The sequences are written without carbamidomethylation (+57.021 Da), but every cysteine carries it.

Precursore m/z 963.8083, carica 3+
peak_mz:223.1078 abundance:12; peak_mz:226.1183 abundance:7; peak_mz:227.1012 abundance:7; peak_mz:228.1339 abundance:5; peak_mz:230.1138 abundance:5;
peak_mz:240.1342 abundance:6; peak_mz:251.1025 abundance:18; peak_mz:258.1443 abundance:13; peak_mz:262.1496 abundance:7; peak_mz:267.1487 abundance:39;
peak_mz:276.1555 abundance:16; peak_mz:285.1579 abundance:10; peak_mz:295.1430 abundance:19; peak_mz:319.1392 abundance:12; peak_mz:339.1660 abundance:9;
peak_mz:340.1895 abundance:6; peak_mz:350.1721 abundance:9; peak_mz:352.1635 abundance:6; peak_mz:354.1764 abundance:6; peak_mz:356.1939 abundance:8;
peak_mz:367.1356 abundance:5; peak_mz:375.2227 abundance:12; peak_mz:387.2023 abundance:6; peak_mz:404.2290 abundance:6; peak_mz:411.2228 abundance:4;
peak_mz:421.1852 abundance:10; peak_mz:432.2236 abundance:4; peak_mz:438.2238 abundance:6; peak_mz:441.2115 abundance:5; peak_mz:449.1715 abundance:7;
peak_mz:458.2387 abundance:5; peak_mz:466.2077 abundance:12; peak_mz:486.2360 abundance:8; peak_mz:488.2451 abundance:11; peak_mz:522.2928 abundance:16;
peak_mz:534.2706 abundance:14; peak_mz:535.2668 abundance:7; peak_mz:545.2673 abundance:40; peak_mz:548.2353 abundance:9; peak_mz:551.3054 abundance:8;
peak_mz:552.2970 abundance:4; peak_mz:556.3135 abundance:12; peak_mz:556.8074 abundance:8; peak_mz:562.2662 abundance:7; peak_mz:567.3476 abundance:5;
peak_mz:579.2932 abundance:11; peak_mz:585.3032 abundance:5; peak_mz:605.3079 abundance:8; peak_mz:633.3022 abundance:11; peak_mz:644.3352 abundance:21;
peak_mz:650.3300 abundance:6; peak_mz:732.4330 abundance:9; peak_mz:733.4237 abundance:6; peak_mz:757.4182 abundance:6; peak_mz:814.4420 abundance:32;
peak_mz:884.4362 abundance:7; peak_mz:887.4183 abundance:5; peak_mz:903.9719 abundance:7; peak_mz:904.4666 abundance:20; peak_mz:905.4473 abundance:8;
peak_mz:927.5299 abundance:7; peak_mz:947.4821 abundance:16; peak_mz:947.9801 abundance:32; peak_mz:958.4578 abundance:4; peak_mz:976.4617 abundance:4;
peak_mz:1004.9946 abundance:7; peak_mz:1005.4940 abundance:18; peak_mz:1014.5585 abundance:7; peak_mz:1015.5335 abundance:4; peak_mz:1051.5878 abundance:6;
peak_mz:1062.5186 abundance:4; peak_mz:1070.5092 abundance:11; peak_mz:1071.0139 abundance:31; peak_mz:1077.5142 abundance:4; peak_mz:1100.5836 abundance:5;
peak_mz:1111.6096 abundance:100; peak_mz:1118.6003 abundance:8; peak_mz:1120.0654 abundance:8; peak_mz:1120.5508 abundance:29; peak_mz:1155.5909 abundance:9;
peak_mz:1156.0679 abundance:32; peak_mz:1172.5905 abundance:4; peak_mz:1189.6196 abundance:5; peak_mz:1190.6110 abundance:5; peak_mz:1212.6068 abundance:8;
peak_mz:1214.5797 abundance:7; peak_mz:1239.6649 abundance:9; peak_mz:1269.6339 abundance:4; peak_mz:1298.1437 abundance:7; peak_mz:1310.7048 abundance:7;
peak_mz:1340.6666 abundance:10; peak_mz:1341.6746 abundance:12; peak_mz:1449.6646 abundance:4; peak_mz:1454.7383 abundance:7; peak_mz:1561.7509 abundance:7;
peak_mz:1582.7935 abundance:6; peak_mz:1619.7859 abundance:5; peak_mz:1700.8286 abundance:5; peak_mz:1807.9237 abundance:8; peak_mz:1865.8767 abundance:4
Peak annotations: y2 +EK 276.16; y3 +V 375.22; y4 +F 522.29; y6 +PI 732.43; y8 +RY 1051.59; y10 +CE 1340.67; y12 +Q(+0.98)I 1582.79; y14 +PQ 1807.92; y14(2+) 904.47; y15(2+) +S 947.98; y16(2+) +D 1005.49; y17(2+) +M 1071.01; y18(2+) +V 1120.55; y19(2+) +A 1156.07; y20(2+) +L 1212.61; y21(2+) +N 1269.63; y22(2+) +G 1298.14; b2 +FF 295.14; b3 +G 352.16; b4 +N 466.21; b5 +L 579.29; b6 +A 650.33; y2-H2O 258.14; b5-NH3 562.27; b6-NH3 633.30; a2 267.15; internal GNL 285.16; internal FGN 319.14; internal GNLA 356.19; internal FGNL 432.22; y10 isotope 1341.67
Peptide matches:
* FFGNLAVMDSPQQ(+0.98)ICERYPIFVEK, probability 75%
* FFGNLAVMDSPQ(+0.98)QICERYPIFVEK, probability 15%
The doubt is over which residue is modified.
Species: Homo sapiens

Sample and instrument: Material from Homo sapiens was analysed. Experimental condition: material: high-grade serous ovarian tumour tissue; clinical group: high-grade serous ovarian cancer. Peptides were generated by digestion with trypsin. Precursors were fragmented using HCD.